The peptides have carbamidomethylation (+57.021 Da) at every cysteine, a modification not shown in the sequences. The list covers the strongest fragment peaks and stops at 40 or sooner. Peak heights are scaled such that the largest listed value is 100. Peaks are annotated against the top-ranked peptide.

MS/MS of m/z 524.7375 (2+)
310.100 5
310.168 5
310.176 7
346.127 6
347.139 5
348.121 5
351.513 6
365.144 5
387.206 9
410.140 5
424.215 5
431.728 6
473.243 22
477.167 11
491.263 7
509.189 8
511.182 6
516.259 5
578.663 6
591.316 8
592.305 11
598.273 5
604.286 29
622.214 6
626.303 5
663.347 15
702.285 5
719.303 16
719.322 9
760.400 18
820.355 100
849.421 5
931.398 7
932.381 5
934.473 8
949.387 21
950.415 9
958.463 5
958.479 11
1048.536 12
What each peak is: {"y(2)": 310.176, "internal ETD": 346.127, "internal TDM": 348.121, "internal DMY": 410.140, "y(3)": 473.243, "internal ETDM": 477.167, "internal TDMY": 511.182, "y(4)": 604.286, "y(5)-NH3": 702.285, "y(5)": 719.303, "y(6)": 820.355, "y(7)-H2O": 931.398, "y(7)-NH3": 932.381, "y(7)": 949.387}
Candidates:
* VETDMYYK: near certain, 99%
Modifications: none; Theoretical neutral mass: 1047.4583 Da; Precursor mass error: +2.0 ppm; Share of listed intensity explained: 55%; Bonds covered: 6 of 7; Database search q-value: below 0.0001; Observed mass: 1047.460 Da

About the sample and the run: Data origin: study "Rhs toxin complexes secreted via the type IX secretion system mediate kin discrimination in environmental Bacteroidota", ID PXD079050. The sample under study is from Chryseobacterium nematophagum. Conditions of this sample: material: culture supernatant (secreted proteins); genotype: wild type; time: overnight culture; extract: TCA precipitation. Proteolysis was carried out with trypsin. Instrument of acquisition: timsTOF HT.